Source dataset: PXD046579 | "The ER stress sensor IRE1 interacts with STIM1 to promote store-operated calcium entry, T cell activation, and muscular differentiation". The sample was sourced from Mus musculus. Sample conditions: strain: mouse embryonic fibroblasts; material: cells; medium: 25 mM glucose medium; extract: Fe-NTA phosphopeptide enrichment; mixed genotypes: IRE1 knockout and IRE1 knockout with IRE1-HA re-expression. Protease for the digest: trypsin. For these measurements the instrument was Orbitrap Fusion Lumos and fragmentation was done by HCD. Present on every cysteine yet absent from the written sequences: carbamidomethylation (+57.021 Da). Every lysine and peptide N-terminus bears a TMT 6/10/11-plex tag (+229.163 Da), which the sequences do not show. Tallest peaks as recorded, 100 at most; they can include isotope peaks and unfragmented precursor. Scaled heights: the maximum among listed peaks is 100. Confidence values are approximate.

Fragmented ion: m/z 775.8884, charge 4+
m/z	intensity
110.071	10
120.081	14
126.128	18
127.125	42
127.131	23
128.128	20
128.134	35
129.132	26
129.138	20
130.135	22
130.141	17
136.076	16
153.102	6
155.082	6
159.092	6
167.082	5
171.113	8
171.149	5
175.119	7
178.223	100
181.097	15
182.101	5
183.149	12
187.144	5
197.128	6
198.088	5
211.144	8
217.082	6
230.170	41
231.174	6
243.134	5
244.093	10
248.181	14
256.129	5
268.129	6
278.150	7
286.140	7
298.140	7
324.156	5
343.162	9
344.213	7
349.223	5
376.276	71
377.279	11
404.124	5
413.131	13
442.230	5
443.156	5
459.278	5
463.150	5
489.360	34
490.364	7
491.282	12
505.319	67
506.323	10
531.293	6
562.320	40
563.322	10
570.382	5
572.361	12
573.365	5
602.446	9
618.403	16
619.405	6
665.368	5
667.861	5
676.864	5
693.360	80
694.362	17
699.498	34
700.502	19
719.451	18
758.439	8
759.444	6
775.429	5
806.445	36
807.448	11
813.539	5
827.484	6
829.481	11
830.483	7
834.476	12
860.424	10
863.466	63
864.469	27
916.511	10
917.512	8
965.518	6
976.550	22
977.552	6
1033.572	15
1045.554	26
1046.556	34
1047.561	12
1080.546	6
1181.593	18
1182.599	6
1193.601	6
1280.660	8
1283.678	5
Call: NFAMIGLGCGEGGEVVVTDMDTIEK 0.99
Theoretical neutral mass: 3099.5332 Da
Mass error: -2.8 ppm
Cleavages seen: 18 of 24
Protein's organism: Mus musculus
Precursor neutral mass: 3099.524 Da
Order not shown by the fragments: G10-V16
Peak identities: 693.360 -> b4; 376.276 -> y1; 505.319 -> y2; 863.466 -> b6; 127.125 -> reporter; 230.170 -> whole tag; 562.320 -> b3; 806.445 -> b5; 128.134 -> reporter; 864.469 -> b6 13C; 129.132 -> reporter; 127.131 -> reporter; 130.135 -> reporter; 976.550 -> b7; 129.138 -> reporter; 128.128 -> reporter; 1181.593 -> y8; 719.451 -> y4; 126.128 -> reporter; 130.141 -> reporter; 694.362 -> b4 13C; 618.403 -> y3; 1033.572 -> b8; 120.081 -> imm F; 834.476 -> y5; 491.282 -> b2; 807.448 -> b5 13C; 377.279 -> y1 13C; 563.322 -> b3 13C; 506.323 -> y2 13C; 244.093 -> internal GEG; 343.162 -> internal GGEV; 1280.660 -> y9; 171.113 -> internal IG; 344.213 -> b1; 286.140 -> internal GEV; 965.518 -> y6; 619.405 -> y3 13C; 977.552 -> b7 13C; 268.129 -> internal GEV-H2O; 1182.599 -> y8 13C; 1193.601 -> b9; 231.174 -> whole tag 13C; 1080.546 -> y7; 217.082 -> internal TD; 665.368 -> a4; 243.134 -> internal IE; 404.124 -> internal GCGE; 463.150 -> internal TDMD